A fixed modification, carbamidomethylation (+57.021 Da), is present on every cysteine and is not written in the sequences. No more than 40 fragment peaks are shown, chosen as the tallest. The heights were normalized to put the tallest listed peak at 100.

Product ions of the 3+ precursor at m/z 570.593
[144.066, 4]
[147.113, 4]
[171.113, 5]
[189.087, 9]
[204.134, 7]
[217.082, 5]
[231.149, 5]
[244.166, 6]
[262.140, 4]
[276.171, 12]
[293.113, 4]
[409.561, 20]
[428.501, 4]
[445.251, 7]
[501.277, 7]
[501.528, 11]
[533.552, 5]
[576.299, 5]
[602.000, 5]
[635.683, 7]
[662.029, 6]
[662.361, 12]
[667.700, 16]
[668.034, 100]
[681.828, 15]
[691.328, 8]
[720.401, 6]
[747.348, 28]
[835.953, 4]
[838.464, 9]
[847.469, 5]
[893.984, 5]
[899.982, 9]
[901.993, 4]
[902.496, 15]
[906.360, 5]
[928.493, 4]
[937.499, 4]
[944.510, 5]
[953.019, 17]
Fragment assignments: 147.113 -> y(1), 262.140 -> y(2), 576.299 -> y(5), 691.328 -> y(6), 681.828 -> y(12) 2+, 747.348 -> y(13) 2+, 217.082 -> b(2), 906.360 -> b(8), 189.087 -> a(2)
Hits:
1. DTMARSEDLDNSIDK (prob. 99%)
Formula: C67H112N20O30S
Monoisotopic mass: 1708.7574 Da
Share of listed intensity explained: 20%
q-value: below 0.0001
Measured neutral mass: 1708.757 Da
Order taken from the database: D1-T2, A4-D8, N11-I13

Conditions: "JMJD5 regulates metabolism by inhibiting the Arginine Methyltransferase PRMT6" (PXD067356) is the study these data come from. The study's record names Homo sapiens and Mus musculus. The proteins had been digested by trypsin. Fragmentation was carried out by HCD, with Orbitrap Fusion Lumos as the instrument.